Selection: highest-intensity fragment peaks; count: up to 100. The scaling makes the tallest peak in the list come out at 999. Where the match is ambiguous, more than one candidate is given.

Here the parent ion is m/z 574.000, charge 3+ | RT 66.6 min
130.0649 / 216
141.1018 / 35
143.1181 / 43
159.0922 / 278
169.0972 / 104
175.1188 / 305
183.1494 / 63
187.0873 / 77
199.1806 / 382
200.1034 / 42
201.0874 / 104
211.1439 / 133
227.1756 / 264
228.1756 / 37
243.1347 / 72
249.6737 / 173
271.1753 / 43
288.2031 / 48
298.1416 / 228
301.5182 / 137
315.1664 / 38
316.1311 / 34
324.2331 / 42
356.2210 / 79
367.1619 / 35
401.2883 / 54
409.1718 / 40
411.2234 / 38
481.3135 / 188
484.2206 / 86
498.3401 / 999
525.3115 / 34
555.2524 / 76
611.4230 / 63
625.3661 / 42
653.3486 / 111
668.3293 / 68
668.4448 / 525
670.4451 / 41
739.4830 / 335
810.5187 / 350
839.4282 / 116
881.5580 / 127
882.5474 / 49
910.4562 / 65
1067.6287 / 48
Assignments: 175.12 -> y1 +R; 288.20 -> y2 +L; 401.29 -> y3 +L; 498.34 -> y4 +P; 249.67 -> y4 2+; 611.42 -> y5 +I; 668.44 -> y6 +G; 739.48 -> y7 +A; 810.52 -> y8 +A; 881.56 -> y9 +A; 1067.63 -> y10 +W; 227.18 -> b2 +LL; 356.22 -> b3 +E; 653.35 -> b6 +PAE; 839.43 -> b7 +W; 271.18 -> y2-NH3; 481.31 -> y4-NH3; 199.18 -> a2; 141.10 -> internal PA-CO; 169.10 -> internal PA; 183.15 -> internal IP-CO; 200.10 -> internal AAG; 201.09 -> internal AE; 211.14 -> internal IP; 243.13 -> internal LE; 298.14 -> internal EPA; 316.13 -> internal EW; 411.22 -> internal LEPA; 484.22 -> internal PAEW; 555.25 -> internal PAEWA; 159.09 -> immonium W
Interpretation: LLEPAEWAAAGIPLLR
Confidence in the match: 99%
Alternative assignments: none
Explained intensity: 85%; Bond coverage: 12 of 15; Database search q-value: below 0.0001; Organism: Streptomyces peucetius; Precursor neutral mass: 1718.978 Da; Order not shown by the fragments: P4-E6

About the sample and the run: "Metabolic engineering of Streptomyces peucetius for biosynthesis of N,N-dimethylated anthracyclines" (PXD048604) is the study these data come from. Sample: Streptomyces peucetius subsp. caesius. Biomass lysed in SDS buffer, chloroform-methanol precipitation, RapiGest, DTT/iodoacetamide, trypsin digestion, StageTip C18 desalting; nanoLC (HSS T3 C18) on Q Exactive HF, positive DDA, MaxQuant LFQ. Peptides were generated by digestion with trypsin. The measurements used Q Exactive HF as the mass spectrometer and HCD for fragmentation.